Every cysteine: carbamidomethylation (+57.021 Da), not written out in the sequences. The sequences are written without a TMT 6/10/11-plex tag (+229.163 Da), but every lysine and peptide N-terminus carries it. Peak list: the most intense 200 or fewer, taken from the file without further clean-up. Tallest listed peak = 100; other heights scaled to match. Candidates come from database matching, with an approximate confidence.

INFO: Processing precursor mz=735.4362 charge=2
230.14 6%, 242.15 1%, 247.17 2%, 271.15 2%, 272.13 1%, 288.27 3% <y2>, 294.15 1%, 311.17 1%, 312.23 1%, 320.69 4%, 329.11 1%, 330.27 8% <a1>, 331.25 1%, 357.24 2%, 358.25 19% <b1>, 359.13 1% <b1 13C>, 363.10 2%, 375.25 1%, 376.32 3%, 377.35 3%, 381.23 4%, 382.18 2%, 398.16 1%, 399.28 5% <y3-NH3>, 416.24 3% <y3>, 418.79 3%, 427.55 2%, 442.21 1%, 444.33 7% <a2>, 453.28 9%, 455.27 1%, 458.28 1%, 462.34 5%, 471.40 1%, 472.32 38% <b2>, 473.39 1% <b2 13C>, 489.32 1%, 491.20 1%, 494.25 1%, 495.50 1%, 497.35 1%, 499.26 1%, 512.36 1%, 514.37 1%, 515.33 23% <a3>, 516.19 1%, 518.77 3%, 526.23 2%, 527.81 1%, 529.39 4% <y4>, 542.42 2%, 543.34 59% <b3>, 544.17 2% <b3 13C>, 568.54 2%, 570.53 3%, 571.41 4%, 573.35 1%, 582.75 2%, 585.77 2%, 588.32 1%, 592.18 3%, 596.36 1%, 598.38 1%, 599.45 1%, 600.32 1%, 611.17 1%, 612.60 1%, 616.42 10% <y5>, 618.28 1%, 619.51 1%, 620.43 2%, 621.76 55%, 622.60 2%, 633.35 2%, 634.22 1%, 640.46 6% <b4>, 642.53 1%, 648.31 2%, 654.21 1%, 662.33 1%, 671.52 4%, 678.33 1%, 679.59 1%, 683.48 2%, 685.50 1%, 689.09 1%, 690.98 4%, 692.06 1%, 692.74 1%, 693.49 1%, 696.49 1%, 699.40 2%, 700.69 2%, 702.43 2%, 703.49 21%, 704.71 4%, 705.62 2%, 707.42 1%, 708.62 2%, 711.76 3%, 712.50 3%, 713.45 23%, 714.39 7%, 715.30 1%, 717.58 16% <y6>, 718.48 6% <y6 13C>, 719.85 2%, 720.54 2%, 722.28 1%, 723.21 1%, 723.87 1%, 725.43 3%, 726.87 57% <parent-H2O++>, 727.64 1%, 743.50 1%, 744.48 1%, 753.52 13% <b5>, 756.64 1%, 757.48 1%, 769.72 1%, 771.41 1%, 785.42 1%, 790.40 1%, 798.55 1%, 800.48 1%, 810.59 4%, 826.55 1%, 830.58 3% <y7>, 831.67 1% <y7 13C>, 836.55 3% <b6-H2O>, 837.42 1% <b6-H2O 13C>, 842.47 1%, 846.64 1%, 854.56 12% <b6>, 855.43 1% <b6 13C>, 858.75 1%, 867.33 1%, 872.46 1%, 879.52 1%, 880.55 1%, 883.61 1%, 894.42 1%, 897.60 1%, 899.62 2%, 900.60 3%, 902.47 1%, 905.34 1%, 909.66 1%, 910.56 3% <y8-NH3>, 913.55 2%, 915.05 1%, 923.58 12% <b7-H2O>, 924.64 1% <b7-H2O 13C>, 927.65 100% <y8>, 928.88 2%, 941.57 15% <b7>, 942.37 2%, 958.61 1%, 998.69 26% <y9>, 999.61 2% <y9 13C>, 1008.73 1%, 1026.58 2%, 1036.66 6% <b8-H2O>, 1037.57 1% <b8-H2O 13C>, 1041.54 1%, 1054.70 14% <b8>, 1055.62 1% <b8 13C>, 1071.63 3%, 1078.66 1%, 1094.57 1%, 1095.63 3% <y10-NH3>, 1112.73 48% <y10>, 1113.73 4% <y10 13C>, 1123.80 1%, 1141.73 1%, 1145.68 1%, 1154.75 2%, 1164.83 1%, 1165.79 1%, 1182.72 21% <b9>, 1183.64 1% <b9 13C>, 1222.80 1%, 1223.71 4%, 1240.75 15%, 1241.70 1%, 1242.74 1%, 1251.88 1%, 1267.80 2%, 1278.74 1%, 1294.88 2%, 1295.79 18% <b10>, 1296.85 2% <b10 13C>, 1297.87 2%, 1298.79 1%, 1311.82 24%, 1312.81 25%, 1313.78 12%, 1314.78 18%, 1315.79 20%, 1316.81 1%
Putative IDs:
1. QNAPLTSIQIR (very strong, 99%)
PTMs: only the fixed ones; Elemental formula: C61[13C]4H113N18[15N]O19; Precursor mass error: +0.9 ppm; Bonds covered: 10 of 10; Observed mass: 1468.858 Da

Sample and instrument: Source species: Homo sapiens. Experimental condition: run type: fraction series; strain: Jurkat; material: cells; health: T-cell acute lymphoblastic leukemia cell line; time: 4 hours; tmt channels: vehicle (DMSO) x3, ALV1 1 µM, ALV2 1 µM; fraction: 23. The peptides result from digestion with trypsin. Which instrument and fragmentation? Orbitrap Fusion Lumos and CID. Low-resolution MS/MS; allow 0.5 m/z on fragment masses.